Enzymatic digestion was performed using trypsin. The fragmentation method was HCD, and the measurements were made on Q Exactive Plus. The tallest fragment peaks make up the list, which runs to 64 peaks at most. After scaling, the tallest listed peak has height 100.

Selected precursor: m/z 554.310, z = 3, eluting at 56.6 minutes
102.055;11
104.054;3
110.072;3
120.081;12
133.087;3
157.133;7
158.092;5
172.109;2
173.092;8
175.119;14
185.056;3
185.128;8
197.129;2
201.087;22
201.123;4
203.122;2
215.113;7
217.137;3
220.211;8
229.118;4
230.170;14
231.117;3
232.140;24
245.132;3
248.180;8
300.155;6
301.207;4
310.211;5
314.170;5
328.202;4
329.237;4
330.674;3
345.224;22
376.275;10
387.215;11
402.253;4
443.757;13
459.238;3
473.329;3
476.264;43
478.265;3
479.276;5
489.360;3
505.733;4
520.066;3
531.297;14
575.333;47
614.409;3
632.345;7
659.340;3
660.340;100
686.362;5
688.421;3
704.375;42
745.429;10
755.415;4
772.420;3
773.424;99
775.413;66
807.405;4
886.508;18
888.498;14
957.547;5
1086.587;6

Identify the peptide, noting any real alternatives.
(+229.16)-ATEELLAEVMLGR - 99%

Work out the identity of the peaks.
660.340 (b4) | 773.424 (b5) | 775.413 (y7) | 575.333 (y5) | 476.264 (y4) | 704.375 (y6) | 232.140 (y2) | 201.087 (int AE) | 345.224 (y3) | 886.508 (b6) | 230.170 (tag ion) | 175.119 (y1) | 531.297 (b3) | 888.498 (y8) | 102.055 (immonium E) | 745.429 (a5) | 185.128 (int LA) | 173.092 (int AE-28) | 632.345 (a4) | 215.113 (y2-17) | 157.133 (int LA-28) | 1086.587 (b8) | 300.155 (int AEV) | 686.362 (y6-18) | 314.170 (int LAE) | 957.547 (b7) | 158.092 (y1-17) | 229.118 (int EV) | 328.202 (y3-17) | 301.207 (b1) | 201.123 (int EV-28) | 755.415 (b5-18) | 402.253 (b2) | 217.137 (int ML-28) | 459.238 (y4-17) | 104.054 (immonium M) | 231.117 (int VM) | 245.132 (int ML) | 203.122 (int VM-28)

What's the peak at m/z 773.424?
The ion b5 accounts for m/z 773.424: the first 5 residues (ATEEL), charge 1+.

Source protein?
Thiamine-phosphate synthase (thiE, A0ABX6NDD4), residues 208 to 220.

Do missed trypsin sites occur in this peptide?
Zero.